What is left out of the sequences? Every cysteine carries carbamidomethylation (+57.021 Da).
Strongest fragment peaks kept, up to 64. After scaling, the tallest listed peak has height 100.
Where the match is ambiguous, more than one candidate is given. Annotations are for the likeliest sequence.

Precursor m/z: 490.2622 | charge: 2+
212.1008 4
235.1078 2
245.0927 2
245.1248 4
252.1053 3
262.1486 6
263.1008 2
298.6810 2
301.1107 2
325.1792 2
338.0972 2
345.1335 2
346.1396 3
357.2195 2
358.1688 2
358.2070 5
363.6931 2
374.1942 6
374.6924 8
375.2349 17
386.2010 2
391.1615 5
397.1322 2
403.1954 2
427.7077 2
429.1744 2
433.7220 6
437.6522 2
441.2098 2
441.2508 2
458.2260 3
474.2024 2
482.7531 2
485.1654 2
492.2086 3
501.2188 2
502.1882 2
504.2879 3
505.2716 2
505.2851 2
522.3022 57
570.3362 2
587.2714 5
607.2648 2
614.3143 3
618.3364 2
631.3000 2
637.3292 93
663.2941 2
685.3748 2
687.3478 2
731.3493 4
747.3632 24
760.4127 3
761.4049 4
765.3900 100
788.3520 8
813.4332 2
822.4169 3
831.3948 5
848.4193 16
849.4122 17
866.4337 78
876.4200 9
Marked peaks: 262.1486: y2 +SR | 375.2349: y3 +I | 522.3022: y4 +F | 637.3292: y5 +D | 765.3900: y6 +Q | 866.4337: y7 +T | 433.7220: y7^2 | 458.2260: b4 | 245.1248: y2-NH3 | 357.2195: y3-H2O | 358.2070: y3-NH3 | 504.2879: y4-H2O | 505.2716: y4-NH3 | 374.1942: y6-H2O^2 | 848.4193: y7-H2O | 849.4122: y7-NH3 | 235.1078: internal DF-CO | 263.1008: internal DF | 391.1615: internal QDF | 492.2086: internal TQDF
Proposed sequence: ITQDFISR
Conf.: 99%
Mods: none
Elemental formula: C43H70N12O14
Precursor error: -3.7 ppm
Intensity explained: 75%
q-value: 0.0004
Protein: TonB-dependent receptor (CCNA_00210, A0A0H3C4Q2)
Protein's organism: Caulobacter vibrioides
Precursor neutral mass: 978.510 Da

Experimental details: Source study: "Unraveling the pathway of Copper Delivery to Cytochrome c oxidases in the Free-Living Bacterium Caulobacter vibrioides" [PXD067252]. The biological source of the sample is Caulobacter vibrioides NA1000. The sample: strain: NA1000; material: whole cells. The digesting enzyme was trypsin. Data were collected on timsTOF Pro.